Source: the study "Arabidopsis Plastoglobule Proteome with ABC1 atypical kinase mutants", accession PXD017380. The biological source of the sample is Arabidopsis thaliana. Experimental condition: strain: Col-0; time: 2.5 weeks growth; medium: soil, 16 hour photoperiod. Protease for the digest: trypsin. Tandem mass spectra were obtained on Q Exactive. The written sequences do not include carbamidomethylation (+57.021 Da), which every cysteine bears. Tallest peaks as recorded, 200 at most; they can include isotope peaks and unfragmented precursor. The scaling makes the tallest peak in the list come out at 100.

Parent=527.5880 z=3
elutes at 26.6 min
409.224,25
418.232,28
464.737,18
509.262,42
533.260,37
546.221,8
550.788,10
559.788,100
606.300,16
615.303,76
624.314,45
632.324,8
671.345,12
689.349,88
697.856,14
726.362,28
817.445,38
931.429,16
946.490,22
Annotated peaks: 418.232 y4, 533.260 y5, 632.324 y6, 689.349 y7, 817.445 y8, 409.224 y8^2, 946.490 y9, 509.262 y10^2, 559.788 y11^2, 624.314 y12^2, 697.856 y13^2, 726.362 y14^2, 615.303 y6-NH3, 671.345 y7-H2O, 464.737 y9-H2O^2, 550.788 y11-H2O^2, 546.221 b5-H2O, 931.429 b9-H2O
Plausible peptides:
* EGFETAEKGVDAAEK (prob. 99%)
Modified residues: none
Elemental formula: C67H105N17O27
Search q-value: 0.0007
Precursor neutral mass: 1579.742 Da
Residues whose order the peaks leave open: A12-K15